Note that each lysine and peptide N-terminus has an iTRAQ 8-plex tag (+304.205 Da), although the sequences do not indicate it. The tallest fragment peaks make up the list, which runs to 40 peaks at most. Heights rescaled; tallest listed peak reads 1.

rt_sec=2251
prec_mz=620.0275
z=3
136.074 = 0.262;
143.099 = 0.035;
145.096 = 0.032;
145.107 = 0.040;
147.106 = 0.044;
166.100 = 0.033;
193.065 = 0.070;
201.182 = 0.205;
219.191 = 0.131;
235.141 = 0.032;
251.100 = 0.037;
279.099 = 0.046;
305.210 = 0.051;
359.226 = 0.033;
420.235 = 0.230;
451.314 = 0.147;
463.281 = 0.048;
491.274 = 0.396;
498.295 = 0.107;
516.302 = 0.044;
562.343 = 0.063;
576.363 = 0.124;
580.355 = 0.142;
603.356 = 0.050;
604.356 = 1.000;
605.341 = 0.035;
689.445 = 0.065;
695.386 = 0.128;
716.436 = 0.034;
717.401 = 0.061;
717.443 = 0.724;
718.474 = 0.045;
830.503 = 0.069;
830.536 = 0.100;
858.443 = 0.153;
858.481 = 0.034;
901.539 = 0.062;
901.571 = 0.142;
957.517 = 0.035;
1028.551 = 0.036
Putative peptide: DALIIAVYDEK
Est. probability: 0.99
Bonds covered: 10 of 10
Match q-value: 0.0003
Protein: Potassium transporter TrkA (TEU_03095, A0A097QSG6)
Position in protein: 177-187
Order not shown by the fragments: none
Marked peaks: immonium Y (136.074); YD-CO internal (251.100); YD internal (279.099); intact tag (305.210); b1+ (420.235); y1+ (451.314); a2+ (463.281); b2+ (491.274); y2-H2O+ (562.343); a3+ (576.363); y2+ (580.355); b3+ (604.356); a4+ (689.445); y3+ (695.386); b4+ (717.443); b5+ (830.536); y4+ (858.443); b6+ (901.571); y5+ (957.517); y6+ (1028.551)

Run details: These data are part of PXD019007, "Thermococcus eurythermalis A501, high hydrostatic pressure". In terms of species, the sample is from Thermococcus eurythermalis. The sample: strain: A501; material: cells; medium: Thermococcales rich medium; genome: CP008887-CP008888. Proteins were cut into peptides with trypsin. The instrument in this experiment was TripleTOF 5600.